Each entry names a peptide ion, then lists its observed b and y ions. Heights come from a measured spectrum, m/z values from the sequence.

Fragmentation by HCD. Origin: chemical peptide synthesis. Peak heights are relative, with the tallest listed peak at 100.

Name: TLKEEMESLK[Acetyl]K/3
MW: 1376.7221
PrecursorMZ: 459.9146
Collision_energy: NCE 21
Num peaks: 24
147.113 7 y(1)
215.139 17 b(2)
215.655 1 y(3)^2
259.171 12 y(4)^2
301.163 5 b(5)^2
317.218 14 y(2)
323.692 4 y(5)^2
366.683 12 b(6)^2
389.212 5 y(6)^2
430.302 18 y(3)
431.205 27 b(7)^2
472.277 1 b(4)
474.721 6 b(8)^2
517.334 97 y(4)
582.302 100 y(9)^2
601.319 33 b(5)
616.316 1 b(10)^2
638.844 24 y(10)^2
646.377 48 y(5)
732.360 24 b(6)
777.417 4 y(6)
861.402 6 b(7)
948.434 1 b(8)
1035.503 1 y(8)

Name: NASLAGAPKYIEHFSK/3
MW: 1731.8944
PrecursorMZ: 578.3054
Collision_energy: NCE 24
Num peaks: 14
186.087 22 b(2)
273.119 4 b(3)
457.241 2 b(5)
518.272 1 y(4)
574.809 5 y(9)^2
610.327 2 y(10)^2
638.838 20 y(11)^2
647.315 2 y(5)
674.356 34 y(12)^2
730.898 27 y(13)^2
774.414 100 y(14)^2
809.933 12 y(15)^2
810.447 9 b(9)
1148.610 3 y(9)

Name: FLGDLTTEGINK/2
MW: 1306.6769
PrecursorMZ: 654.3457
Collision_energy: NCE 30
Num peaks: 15
147.113 4 y(1)
261.156 34 y(2)
318.181 5 b(3)
374.240 2 y(3)
431.261 12 y(4)
433.208 10 b(4)
546.292 3 b(5)
560.304 6 y(5)
580.812 2 y(11)^2
661.352 16 y(6)
762.399 28 y(7)
875.483 17 y(8)
990.510 8 y(9)
1047.532 100 y(10)
1160.616 8 y(11)

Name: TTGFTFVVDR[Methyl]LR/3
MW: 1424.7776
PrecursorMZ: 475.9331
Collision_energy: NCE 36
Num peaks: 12
175.119 10 y(1)
203.103 13 b(2)
229.664 29 y(3)^2
288.203 3 y(2)
386.245 5 y(6)^2
458.320 15 y(3)
459.780 18 y(7)^2
510.303 37 y(8)^2
583.838 15 y(9)^2
612.348 100 y(10)^2
662.872 15 y(11)^2
771.484 4 y(6)